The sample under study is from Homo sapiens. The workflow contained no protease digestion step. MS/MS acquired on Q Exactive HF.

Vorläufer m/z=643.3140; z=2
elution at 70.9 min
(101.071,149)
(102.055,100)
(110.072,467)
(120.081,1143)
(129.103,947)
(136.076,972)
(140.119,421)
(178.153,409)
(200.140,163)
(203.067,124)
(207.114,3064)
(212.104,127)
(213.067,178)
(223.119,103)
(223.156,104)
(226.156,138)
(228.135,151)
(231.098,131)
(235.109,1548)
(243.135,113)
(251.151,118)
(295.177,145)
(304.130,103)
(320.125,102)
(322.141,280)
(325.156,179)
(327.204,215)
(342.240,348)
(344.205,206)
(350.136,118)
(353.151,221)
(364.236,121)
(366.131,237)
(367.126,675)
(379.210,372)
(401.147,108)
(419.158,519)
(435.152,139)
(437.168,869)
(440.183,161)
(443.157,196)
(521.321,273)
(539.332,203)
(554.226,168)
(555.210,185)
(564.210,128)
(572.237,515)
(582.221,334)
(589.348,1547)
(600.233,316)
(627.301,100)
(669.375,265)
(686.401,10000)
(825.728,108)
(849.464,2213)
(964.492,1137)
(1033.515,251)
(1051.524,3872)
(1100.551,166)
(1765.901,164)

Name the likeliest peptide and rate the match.
SFSDYPPLGRF
Estimated probability: 0.99
Not ruled out: n/a

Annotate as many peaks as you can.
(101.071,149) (n/a)
(102.055,100) (n/a)
(110.072,467) (n/a)
(120.081,1143) (imm F)
(129.103,947) (n/a)
(136.076,972) (imm Y)
(140.119,421) (n/a)
(178.153,409) (n/a)
(200.140,163) (n/a)
(203.067,124) (int SD)
(207.114,3064) (a2+)
(212.104,127) (n/a)
(213.067,178) (n/a)
(223.119,103) (n/a)
(223.156,104) (n/a)
(226.156,138) (n/a)
(228.135,151) (n/a)
(231.098,131) (n/a)
(235.109,1548) (b2+)
(243.135,113) (n/a)
(251.151,118) (n/a)
(295.177,145) (y5++)
(304.130,103) (b3-H2O+)
(320.125,102) (n/a)
(322.141,280) (b3+)
(325.156,179) (n/a)
(327.204,215) (n/a)
(342.240,348) (n/a)
(344.205,206) (n/a)
(350.136,118) (int FSD)
(353.151,221) (n/a)
(364.236,121) (n/a)
(366.131,237) (int SDY)
(367.126,675) (n/a)
(379.210,372) (y3+)
(401.147,108) (n/a)
(419.158,519) (b4-H2O+)
(435.152,139) (n/a)
(437.168,869) (b4+)
(440.183,161) (n/a)
(443.157,196) (n/a)
(521.321,273) (int PPLGR)
(539.332,203) (n/a)
(554.226,168) (n/a)
(555.210,185) (n/a)
(564.210,128) (n/a)
(572.237,515) (a5+)
(582.221,334) (b5-H2O+)
(589.348,1547) (y5+)
(600.233,316) (b5+)
(627.301,100) (n/a)
(669.375,265) (y6-NH3+)
(686.401,10000) (y6+)
(825.728,108) (n/a)
(849.464,2213) (y7+)
(964.492,1137) (y8+)
(1033.515,251) (y9-H2O+)
(1051.524,3872) (y9+)
(1100.551,166) (n/a)
(1765.901,164) (n/a)

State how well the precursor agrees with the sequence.
The theoretical value, m/z 643.3142, yields a relative error of -0.3 ppm.

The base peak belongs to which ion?
At m/z 686.401: y6+, corresponding to the last 6 residues (PPLGRF), charge 1+.